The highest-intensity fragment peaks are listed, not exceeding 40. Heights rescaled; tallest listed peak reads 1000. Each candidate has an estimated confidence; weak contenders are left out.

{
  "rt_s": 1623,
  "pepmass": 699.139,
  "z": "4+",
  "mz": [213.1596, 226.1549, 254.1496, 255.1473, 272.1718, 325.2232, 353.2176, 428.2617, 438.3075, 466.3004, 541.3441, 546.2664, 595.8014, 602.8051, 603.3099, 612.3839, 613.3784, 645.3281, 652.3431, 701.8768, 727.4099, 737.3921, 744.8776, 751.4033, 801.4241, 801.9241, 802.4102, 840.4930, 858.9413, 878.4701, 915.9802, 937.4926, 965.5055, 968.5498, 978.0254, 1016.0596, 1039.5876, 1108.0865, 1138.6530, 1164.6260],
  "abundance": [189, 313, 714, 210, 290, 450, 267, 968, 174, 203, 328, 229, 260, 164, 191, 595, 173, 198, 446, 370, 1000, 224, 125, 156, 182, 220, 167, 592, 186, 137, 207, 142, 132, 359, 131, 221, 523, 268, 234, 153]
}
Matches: {"GPVVLISNSPRPSHDVVAQLDALGVPR": "confident, 99%"}
Chemical formula: C123H205N37O37
Cleavages seen: 13 of 26
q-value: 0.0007
Taxon: Caulobacter vibrioides
Precursor neutral mass: 2792.527 Da
Order not fixed by the main ion series: G1-V3, S7-V16, G24-V25, P26-R27
Annotation: 213.1596 -> int VL, 226.1549 -> a3, 254.1496 -> b3, 255.1473 -> y2-17, 272.1718 -> y2, 325.2232 -> a4, 353.2176 -> b4, 428.2617 -> y4, 438.3075 -> a5, 466.3004 -> b5, 541.3441 -> y5, 612.3839 -> y6, 727.4099 -> y7, 840.4930 -> y8, 968.5498 -> y9, 1039.5876 -> y10, 1108.0865 -> y21(2+), 1138.6530 -> y11, 1164.6260 -> y22(2+)

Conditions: Species sampled: Caulobacter vibrioides NA1000. Experimental condition: strain: NA1000; material: cells; genotype: wild type; time: exponential phase; medium: PYE; extract: SCX fraction, IMAC phosphopeptide enrichment. The digest was prepared with trypsin. Mass spectrometer: Q Exactive. Fragmentation method: HCD.